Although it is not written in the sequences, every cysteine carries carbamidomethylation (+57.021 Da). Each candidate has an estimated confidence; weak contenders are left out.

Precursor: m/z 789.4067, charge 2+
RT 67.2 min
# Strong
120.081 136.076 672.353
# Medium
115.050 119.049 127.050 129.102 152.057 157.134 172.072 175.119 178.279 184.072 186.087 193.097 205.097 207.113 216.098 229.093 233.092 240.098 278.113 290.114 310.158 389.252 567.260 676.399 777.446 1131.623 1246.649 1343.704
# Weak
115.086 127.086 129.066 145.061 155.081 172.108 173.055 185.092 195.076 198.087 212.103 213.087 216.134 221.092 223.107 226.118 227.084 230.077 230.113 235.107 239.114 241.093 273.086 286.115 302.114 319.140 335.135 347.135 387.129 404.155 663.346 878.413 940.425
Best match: YAPDK[+226.0776]TSTVLTR
Est. probability: 0.90
Share of listed intensity explained: 44%
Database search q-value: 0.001
Taxon: Mus musculus
Observed mass: 1576.799 Da
Residues whose order the peaks leave open: Y1-A2, S7-V9, L10-T11
Peaks accounted for:
mz,ion
136.076,immonium Y
672.353,y10++
777.446,y7
1343.704,y10
676.399,y6
1246.649,y9
207.113,a2
1131.623,y8
175.119,y1
567.260,int(PDK[+226.0776])
389.252,y3
213.087,int(PD)
663.346,y10-H2O++
235.107,b2
185.092,int(PD-CO)

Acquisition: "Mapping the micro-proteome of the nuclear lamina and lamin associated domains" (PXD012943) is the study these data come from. Material from Mus musculus was analysed. Proteolytic enzyme: trypsin. MS/MS on LTQ Orbitrap, fragmentation by HCD.